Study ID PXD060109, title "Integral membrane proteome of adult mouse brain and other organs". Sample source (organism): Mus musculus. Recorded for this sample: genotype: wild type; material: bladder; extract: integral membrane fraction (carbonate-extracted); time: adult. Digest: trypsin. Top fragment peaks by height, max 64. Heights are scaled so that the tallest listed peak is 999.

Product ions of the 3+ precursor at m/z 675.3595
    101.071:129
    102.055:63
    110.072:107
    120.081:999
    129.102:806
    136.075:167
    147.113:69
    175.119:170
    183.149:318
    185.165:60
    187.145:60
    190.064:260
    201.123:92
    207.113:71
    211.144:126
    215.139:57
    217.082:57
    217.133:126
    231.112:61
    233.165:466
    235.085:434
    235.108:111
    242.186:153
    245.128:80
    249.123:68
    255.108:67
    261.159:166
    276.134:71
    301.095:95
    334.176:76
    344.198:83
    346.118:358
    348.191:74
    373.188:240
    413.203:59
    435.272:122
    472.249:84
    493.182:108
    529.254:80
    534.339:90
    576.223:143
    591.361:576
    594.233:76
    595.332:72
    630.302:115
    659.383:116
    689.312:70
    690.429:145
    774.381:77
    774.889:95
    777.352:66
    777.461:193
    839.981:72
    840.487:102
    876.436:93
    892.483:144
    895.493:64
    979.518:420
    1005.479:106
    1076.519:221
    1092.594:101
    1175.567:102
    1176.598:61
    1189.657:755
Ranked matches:
1) (cam)-C(cam)QFTLKPISDSVGVFLR: 0.75
Precursor neutral mass: 2023.057 Da
Assigned peaks: immonium F (120.081) | y(11) (1189.657) | y(5) (591.361) | int. FL-CO (233.165) | y(9) (979.518) | b(2) (346.118) | int. PI-CO (183.149) | a(1) (190.064) | y(7) (777.461) | y(1) (175.119) | int. FL (261.159) | int. LK (242.186) | y(6) (690.429) | y(8) (892.483) | b(4)-H2O (576.223) | immonium Q (101.071) | int. PI (211.144) | y(3) (435.272) | y(12)²⁺ (659.383) | b(3) (493.182) | y(15)²⁺ iso1 (840.487) | y(10) (1092.594) | int. IS (201.123) | y(4) (534.339) | b(4) (594.233) | y(15)²⁺ (839.981) | y(11)²⁺ (595.332) | int. QF (276.134) | b(5)-H2O (689.312) | int. FT (249.123) | y(16)-NH3²⁺ (895.493) | int. FT-H2O (231.112) | int. TL-CO (187.145) | int. PISD (413.203) | int. TL (215.139)